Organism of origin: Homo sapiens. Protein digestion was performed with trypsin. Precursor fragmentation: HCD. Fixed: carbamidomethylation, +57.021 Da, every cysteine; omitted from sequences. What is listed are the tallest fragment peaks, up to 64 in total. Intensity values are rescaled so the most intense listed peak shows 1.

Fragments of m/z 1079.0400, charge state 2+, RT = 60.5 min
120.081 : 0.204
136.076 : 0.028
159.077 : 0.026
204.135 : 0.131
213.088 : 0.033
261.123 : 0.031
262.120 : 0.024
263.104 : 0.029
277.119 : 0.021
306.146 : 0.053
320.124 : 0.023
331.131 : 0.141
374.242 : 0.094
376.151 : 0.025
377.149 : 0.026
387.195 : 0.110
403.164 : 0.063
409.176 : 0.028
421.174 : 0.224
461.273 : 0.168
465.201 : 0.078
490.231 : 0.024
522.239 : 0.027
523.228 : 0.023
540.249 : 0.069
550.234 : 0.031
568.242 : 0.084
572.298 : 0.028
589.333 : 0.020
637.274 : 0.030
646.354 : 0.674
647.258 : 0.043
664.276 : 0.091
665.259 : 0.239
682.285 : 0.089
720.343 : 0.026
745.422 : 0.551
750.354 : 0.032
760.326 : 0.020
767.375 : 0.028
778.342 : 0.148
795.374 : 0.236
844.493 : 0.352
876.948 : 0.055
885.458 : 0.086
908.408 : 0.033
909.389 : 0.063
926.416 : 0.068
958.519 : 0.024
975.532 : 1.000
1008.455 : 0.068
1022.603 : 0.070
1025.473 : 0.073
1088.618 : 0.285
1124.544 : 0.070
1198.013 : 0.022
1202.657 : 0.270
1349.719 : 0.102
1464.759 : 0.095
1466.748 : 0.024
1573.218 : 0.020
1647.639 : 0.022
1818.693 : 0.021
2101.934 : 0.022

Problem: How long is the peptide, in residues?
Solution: Its length is 20 residues.

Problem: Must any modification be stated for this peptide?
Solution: Yes, as follows: oxidation on M2.

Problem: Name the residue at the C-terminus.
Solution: Lysine, i.e. K.

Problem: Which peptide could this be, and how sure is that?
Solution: AM[Oxidation]KQGFEFNIMVVGQSGLGK
Chance of being right: 90%

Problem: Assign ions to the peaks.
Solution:
204.135	y2
374.242	y4
461.273	y5
589.333	y6
646.354	y7
745.422	y8
844.493	y9
975.532	y10
1088.618	y11
1202.657	y12
1349.719	y13
262.120	int(FN)
277.119	int(FE)
120.081	imm F

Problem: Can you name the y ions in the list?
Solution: y2, y4, y5, y6, y7, y8, y9, y10, y11, y12 and y13.